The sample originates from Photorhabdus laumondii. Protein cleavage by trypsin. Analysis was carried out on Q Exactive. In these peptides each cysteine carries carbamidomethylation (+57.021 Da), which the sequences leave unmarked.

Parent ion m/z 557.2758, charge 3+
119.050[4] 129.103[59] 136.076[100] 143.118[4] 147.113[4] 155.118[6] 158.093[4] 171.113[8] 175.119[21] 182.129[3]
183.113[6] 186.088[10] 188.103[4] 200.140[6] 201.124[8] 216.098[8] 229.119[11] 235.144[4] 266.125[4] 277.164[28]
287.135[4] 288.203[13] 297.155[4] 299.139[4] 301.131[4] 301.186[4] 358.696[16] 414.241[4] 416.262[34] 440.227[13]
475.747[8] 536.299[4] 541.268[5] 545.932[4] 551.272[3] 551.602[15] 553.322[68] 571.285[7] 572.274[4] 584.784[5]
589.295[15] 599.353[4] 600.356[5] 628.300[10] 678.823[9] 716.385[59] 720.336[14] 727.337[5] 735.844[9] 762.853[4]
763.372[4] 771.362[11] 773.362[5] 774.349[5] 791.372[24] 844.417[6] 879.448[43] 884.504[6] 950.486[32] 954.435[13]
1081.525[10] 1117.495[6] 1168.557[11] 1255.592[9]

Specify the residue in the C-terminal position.
Arginine, written R.

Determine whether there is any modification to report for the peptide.
None to report.

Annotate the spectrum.
Imm-Y	136.076
y1-NH3	158.093
y1	175.119
b2-H2O	182.129
b2-NH3	183.113
int(AN)	186.088
int(NT-CO)	188.103
b2	200.140
int(NT)	216.098
int(HQ)	266.125
y4^2	277.164
int(ANT)	287.135
y2	288.203
b3-NH3	297.155
int(YH)	301.131
y5^2	358.696
y3	416.262
y6^2	440.227
y7^2	475.747
y4-NH3	536.299
y8^2	541.268
prec-H2O^3	551.272
prec-NH3^3	551.602
y4	553.322
b6-H2O	571.285
y9^2	584.784
b6	589.295
y10^2	628.300
y11^2	678.823
y5	716.385
b7	720.336
y12-NH3^2	727.337
y12^2	735.844
y13-NH3^2	762.853
a8	763.372
y13^2	771.362
b8-H2O	773.362
b8-NH3	774.349
b8	791.372
y6	879.448
y7	950.486
b9	954.435
y8	1081.525
b10	1117.495
y9	1168.557
y10	1255.592

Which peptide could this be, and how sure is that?
1. KANTSSMAYYHQIR, 99%